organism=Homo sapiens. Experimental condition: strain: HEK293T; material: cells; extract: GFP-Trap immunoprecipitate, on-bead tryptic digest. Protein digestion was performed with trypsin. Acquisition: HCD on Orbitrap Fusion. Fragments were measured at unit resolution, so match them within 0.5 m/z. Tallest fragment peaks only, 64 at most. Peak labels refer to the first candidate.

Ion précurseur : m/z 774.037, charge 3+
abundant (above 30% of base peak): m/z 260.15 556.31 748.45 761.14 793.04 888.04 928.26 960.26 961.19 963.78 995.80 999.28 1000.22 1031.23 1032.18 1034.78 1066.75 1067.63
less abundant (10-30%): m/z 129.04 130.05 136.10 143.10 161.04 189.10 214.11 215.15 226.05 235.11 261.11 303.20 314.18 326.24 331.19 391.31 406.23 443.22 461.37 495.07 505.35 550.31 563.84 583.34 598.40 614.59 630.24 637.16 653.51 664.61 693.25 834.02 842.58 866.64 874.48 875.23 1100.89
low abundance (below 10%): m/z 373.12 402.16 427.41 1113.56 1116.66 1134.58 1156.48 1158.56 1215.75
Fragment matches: y5+ = 637.16, y11++ = 664.61, y12+++ +W = 505.35, y13++ +A = 793.04, y14++ +Y = 874.48, y14+++ = 583.34, y16++ +GN = 960.26, y17++ +A = 995.80, y18++ +A = 1031.23, y19++ +A = 1066.75, b2+ +GM = 189.10, b3+ +A = 260.15, b4+ +A = 331.19, b5+ +A = 402.16, b16++ = 842.58, a2+ = 161.04, imm Y = 136.10
Ranked matches:
- GMAAAGNYAWVNRSSM(ox)TFLTR: 90%
Modifications: oxidation on M16
Molecular formula: C100H154N30O30S2
Monoisotopic mass: 2319.0889 Da
Bonds covered: 9 of 20
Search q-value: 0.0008
Protein: RNA-splicing ligase RtcB homolog (RTCB, Q9Y3I0)
Protein positions: 309-329
Taxon: Homo sapiens
Measured neutral mass: 2319.089 Da